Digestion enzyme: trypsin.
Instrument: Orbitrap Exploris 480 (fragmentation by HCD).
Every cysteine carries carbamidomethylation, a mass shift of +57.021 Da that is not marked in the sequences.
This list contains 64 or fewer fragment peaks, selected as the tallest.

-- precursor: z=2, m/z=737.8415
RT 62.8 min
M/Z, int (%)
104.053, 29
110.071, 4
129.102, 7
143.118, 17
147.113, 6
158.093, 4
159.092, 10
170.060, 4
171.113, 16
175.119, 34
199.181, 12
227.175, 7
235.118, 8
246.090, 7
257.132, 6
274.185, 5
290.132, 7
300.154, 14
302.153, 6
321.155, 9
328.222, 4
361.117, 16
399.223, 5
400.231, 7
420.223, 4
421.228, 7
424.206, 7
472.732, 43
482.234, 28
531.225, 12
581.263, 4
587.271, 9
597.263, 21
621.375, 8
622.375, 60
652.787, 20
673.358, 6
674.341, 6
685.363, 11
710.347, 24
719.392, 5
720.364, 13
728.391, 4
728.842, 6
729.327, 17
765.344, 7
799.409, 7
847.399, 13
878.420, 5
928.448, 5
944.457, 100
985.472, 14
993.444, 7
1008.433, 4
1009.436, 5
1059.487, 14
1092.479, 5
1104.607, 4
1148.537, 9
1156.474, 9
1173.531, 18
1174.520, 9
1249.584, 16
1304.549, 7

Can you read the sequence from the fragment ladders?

Precursor (2+) at m/z 737.8415: neutral mass 1473.668 Da.

y ladder, read from the C-terminal end, beginning with water plus a proton (19.018):
y1 175.119: +156.101 = R
y? 482.234: +307.115 = a gap, perhaps C(+57.02) + F
y? 597.263: +115.029 = D
y? 710.347: +113.084 = L/I
y? 847.399: +137.052 = H
y? 944.457: +97.058 = P
y? 1059.487: +115.030 = D
y? 1173.531: +114.044 = N
Spacing between the final y ion and MH+: 301.14 = a gap of unknown composition

b series read N-terminus first; origin at a proton (1.007):
b2 171.113: +170.106 = a gap, perhaps A + V, or G + L/I
b3 302.153: +131.040 = M
b5 531.225: +229.072 = a gap, perhaps D + N
b? 878.420: +347.195 = a gap of unknown composition
b? 993.444: +115.024 = D

Sequence with mass gaps: [170.106 Da]MNDPHLD[307.115 Da]R. L = Leu or Ile.

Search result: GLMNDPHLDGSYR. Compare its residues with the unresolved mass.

The gap of 170.106 is GL, calculated 170.106.
The gap of 307.115 is GSY, calculated 307.117.
The peptide's calculated mass is 1473.667 Da.

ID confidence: 0.99
Explained peaks: 175.119 y1, 482.234 y4, 597.263 y5, 710.347 y6, 847.399 y7, 424.206 y7^2, 944.457 y8, 472.732 y8^2, 1059.487 y9, 1173.531 y10, 587.271 y10^2, 652.787 y11^2, 171.113 b2, 302.153 b3, 531.225 b5, 878.420 b8, 993.444 b9, 158.093 y1-NH3, 321.155 y2-NH3, 143.118 a2, 728.842 precursor-H2O^2, 729.327 precursor-NH3^2, 235.118 internal PH, 246.090 internal MN, 361.117 internal MND, 104.053 Imm-M, 110.071 Imm-H
Probably mixed in: IITYGENPQADVR/2 at m/z 738.38, with 227.175 b2, 274.185 y2, 328.222 b3, 685.363 y6, 799.409 y7, 928.448 y8, 985.472 y9, 1148.537 y10, 1249.584 y11